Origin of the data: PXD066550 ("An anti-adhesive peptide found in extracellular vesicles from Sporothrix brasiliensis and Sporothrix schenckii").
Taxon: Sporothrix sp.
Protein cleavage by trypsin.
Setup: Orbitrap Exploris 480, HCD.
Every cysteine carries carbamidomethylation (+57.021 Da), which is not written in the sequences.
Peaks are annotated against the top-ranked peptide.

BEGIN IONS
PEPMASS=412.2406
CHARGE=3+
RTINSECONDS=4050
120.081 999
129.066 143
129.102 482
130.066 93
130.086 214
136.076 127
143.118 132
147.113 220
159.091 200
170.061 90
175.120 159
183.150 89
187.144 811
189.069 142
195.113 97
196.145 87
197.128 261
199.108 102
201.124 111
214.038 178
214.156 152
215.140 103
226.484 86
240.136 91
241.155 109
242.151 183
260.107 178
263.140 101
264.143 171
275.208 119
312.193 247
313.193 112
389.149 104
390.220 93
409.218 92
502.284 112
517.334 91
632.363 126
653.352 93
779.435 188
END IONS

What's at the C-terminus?
Lysine, K.

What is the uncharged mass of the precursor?
Multiplying (m/z − 1.00728) by 3 gives a neutral mass of 1233.700 Da.

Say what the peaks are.
120.081	immonium F
129.102	y1-H2O+
130.086	y1-NH3+
147.113	y1+
187.144	a2+
197.128	b2-H2O+
214.156	int(LQ-CO)
215.140	b2+
242.151	int(LQ)
275.208	y2+
390.220	y6++
517.334	y4+
632.363	y5+
779.435	y6+

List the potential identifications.
TLQIFDLEKK [high, 99%]

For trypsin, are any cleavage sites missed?
Yes; the enzyme missed 1, after K9.

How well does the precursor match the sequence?
From the calculated m/z, 412.2396, an error of +2.5 ppm follows.

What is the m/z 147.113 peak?
You are looking at y1+ at m/z 147.113, which corresponds to the last residue (K), charge 1+.

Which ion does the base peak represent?
The m/z 120.081 peak is immonium F, meaning the immonium ion of phenylalanine.